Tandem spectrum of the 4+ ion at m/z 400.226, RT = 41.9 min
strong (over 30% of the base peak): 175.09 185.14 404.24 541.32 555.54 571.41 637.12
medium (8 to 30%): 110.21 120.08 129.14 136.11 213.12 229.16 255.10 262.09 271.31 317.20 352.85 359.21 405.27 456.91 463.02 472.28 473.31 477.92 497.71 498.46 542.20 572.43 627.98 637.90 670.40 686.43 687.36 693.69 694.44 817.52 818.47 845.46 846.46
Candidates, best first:
- IVLYDRSPLHSAAR, probability 0.99
Formula: C71H116N22O20 | Theoretical neutral mass: 1596.8736 Da | Bonds covered: 8 of 13 | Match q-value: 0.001 | Precursor neutral mass: 1596.875 Da
Assigned peaks:
175.09  y(1)
317.20  y(3)
404.24  y(4)
541.32  y(5)
271.31  y(5)++
497.71  y(9)++
555.54  y(10)++
637.12  y(11)++
693.69  y(12)++
213.12  b(2)
229.16  y(2)-NH3
627.98  y(11)-H2O++
185.14  a(2)
110.21  imm(H)
136.11  imm(Y)
405.27  y(4) 13C

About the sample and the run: Organisms in this study: Rhizobium sp. Leaf68 and Sphingomonas sp. Leaf257. Cleaved with trypsin. Run on Orbitrap Fusion, fragmented with HCD. Fragment m/z values are accurate only to about 0.5.